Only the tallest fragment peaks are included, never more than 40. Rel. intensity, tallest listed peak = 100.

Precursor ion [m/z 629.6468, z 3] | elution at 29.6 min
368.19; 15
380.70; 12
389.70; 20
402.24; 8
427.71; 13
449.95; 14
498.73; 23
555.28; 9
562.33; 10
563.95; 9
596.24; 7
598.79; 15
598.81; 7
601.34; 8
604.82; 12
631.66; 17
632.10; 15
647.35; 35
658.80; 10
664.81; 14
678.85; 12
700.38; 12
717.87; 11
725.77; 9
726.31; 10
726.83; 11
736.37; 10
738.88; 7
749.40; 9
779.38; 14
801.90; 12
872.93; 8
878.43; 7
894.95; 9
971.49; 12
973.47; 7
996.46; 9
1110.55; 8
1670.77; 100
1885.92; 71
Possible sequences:
* VGQMDHTINIMSTGVQR (confidence 90%)
Modifications: none
Formula: C77H131N25O26S2
Calculated monoisotopic mass: 1885.9139 Da
Precursor error: +2.5 ppm
Bonds covered: 7 of 16
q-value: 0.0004
Taxon: Chlamydomonas reinhardtii
Observed mass: 1885.919 Da
Ion assignments: 389.70 [y7++]; 402.24 [y3]; 498.73 [b9++]; 555.28 [b10++]; 647.35 [y6]; 678.85 [y12++]; 736.37 [y13++]; 801.90 [y14++]; 996.46 [b9]

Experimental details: Source species: Chlamydomonas reinhardtii. The study asks how mitochondrial complex I, including the ferredoxin bridge and carbonic anhydrase domain, is assembled in Chlamydomonas reinhardtii, focusing on the assembly factor NDUFAF3. Mitochondria from a strain with C-terminally 3xFLAG-tagged NDUFAF3 were used for anti-FLAG immunoprecipitations, compared with wild-type mitochondria. Protein G immunoprecipitations with or without TYKY antibodies were also run, and interacting proteins were identified by mass spectrometry. Conditions of this sample: material: purified mitochondria; extract: immunoprecipitation eluate. The protease here was trypsin. Tandem mass spectra were obtained on Q Exactive.